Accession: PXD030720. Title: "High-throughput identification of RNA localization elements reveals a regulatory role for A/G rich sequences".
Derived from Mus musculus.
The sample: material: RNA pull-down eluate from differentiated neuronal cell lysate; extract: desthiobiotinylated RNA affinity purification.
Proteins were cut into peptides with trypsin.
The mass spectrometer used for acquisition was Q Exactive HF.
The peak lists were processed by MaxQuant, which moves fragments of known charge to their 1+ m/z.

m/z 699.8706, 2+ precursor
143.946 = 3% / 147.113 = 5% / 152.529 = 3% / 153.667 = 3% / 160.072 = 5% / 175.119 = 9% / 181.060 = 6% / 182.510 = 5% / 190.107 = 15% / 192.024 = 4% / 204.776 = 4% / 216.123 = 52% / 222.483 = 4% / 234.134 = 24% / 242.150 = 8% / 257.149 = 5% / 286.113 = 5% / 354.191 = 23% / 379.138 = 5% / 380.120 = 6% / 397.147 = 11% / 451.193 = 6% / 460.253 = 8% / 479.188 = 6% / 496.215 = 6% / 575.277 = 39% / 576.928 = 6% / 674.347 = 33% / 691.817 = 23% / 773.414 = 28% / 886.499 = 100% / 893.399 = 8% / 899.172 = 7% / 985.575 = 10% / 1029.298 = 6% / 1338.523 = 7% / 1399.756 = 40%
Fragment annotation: 886.50 -> y8 | 575.28 -> y5 | 674.35 -> y6 | 773.41 -> y7 | 397.15 -> b5-NH3 | 985.58 -> y9 | 460.25 -> y4 | 496.22 -> b6-NH3 | 286.11 -> internal GNN | 147.11 -> y1
Proposed sequence: GAGNNVLVVDGQQK (99%)
Modifications: none; Elemental formula: C58H99N19O21; Theoretical neutral mass: 1397.7263 Da; Precursor mass error: +0.3 ppm; Explained intensity: 45%; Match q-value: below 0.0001; Protein match: Zinc finger MYM-type protein 2 (Zmym2, Q9CU65); Protein positions: 477-490